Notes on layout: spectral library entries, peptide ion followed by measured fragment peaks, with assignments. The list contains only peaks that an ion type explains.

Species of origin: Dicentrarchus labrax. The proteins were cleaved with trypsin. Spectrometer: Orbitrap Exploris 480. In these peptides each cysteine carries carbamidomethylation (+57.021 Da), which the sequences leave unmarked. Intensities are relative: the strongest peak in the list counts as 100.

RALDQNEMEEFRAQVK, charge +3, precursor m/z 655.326
120.081	24	immonium F
129.102	93	y1-H2O+
130.086	60	y1-NH3+
147.113	100	y1+
246.182	23	y2+
341.230	16	b3+
374.728	15	y6++
405.692	12	b7-NH3++
414.204	27	b7++
456.258	68	b4+
569.287	23	y9++
584.317	46	b5+
649.328	14	prec-H2O+++
649.654	54	prec-NH3+++
698.358	52	b6+
748.450	29	y6+
760.357	16	b12++
827.401	76	b7+
851.388	14	b14-NH3++
859.900	75	b14++
877.490	40	y7+
895.439	56	y15-H2O++
909.437	32	b15++
958.443	20	b8+
1006.535	56	y8+
1137.576	36	y9+
Match probability: 0.99